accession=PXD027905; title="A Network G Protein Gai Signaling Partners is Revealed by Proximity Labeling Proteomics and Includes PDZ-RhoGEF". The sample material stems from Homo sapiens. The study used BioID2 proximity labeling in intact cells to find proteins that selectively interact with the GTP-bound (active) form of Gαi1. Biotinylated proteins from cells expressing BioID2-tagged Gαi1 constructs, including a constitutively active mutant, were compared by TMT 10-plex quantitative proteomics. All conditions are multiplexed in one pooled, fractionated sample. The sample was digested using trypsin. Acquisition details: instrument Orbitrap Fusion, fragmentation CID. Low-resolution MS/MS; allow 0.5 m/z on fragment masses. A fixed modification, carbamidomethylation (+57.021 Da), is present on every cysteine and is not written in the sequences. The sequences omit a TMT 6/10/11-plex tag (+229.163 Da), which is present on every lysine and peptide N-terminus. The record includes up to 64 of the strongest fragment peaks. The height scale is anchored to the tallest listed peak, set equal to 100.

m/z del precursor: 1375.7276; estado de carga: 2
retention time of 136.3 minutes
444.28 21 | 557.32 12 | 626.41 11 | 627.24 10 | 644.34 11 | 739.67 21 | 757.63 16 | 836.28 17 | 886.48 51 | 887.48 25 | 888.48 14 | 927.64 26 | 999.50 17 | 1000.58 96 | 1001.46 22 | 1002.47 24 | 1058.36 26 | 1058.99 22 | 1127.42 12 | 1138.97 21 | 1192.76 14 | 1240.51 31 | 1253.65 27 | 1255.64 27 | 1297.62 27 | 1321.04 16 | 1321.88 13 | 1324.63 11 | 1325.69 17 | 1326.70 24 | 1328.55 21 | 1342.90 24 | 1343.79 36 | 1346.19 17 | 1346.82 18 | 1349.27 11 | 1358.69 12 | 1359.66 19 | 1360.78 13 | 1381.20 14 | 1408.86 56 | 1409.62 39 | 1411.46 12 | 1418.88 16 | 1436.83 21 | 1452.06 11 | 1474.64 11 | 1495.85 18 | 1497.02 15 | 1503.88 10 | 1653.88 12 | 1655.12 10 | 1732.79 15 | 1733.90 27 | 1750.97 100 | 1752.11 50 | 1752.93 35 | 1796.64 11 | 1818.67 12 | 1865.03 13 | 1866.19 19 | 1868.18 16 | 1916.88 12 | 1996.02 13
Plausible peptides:
1) VDISLENPGTSPALEAYSETAK	almost certain
Mods: only the fixed ones; Elemental formula: C115[13C]8H198N26[15N]2O42; Calculated monoisotopic mass: 2749.4428 Da; Error: -0.8 ppm; Share of listed intensity explained: 47%; Bond coverage: 11 of 21; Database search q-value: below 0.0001; Protein match: Integrin alpha-2 (ITGA2, P17301); Residues the ladder does not order: V1-D2, G9-T10, P12-A13, L14-A16, Y17-K22
Marked peaks: 1750.97 [y15]; 1000.58 [b7]; 1408.86 [y11]; 886.48 [b6]; 1752.11 [y15 M+1]; 1240.51 [y9]; 1733.90 [y15-NH3]; 1255.64 [b10]; 927.64 [y6]; 887.48 [b6 M+1]; 1001.46 [b7 M+1]; 444.28 [b2]; 1495.85 [y12]; 1325.69 [b11-NH3]; 757.63 [b5]; 1497.02 [y12 M+1]; 1865.03 [y16]; 1653.88 [y14]; 557.32 [b3]; 644.34 [b4]; 626.41 [b4-H2O]; 1324.63 [b11-H2O]